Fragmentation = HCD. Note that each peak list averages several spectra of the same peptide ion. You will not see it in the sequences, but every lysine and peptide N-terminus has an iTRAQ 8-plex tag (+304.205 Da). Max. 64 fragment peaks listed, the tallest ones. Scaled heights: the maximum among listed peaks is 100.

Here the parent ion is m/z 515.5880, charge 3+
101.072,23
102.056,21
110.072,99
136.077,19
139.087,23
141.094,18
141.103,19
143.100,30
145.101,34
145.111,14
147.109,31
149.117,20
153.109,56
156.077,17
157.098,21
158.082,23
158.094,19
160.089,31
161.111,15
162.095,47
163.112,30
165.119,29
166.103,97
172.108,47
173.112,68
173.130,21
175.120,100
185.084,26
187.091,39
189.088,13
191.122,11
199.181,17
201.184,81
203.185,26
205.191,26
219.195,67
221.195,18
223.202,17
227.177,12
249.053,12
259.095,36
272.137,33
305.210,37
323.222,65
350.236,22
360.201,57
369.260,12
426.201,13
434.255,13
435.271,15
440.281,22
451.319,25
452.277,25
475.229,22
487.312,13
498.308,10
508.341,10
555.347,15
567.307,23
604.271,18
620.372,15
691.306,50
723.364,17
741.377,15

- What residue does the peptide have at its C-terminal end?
  Arginine [R].

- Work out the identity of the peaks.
  y1 +R = 175.120 | y3 +GQ = 360.201 | y4 +D = 475.229 | y5 +E = 604.271 | y6 +S = 691.306 | b2 +FN(+0.98) = 567.307 | b4 +SS = 741.377 | y1-NH3 = 158.094 | b4-H2O = 723.364 | imm(Q) = 101.072 | imm(E) = 102.056 | whole tag = 305.210

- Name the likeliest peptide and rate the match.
    FN(+0.98)SSLSEDGQR (confidence 99%)

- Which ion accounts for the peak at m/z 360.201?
  m/z 360.201 represents y3, namely the last 3 residues (GQR), charge 1+.

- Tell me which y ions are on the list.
  y1, y3, y4, y5 and y6.

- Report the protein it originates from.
  Dihydrolipoyllysine-residue acetyltransferase component of pyruvate dehydrogenase complex (aceF, P06959), residues 477 to 487.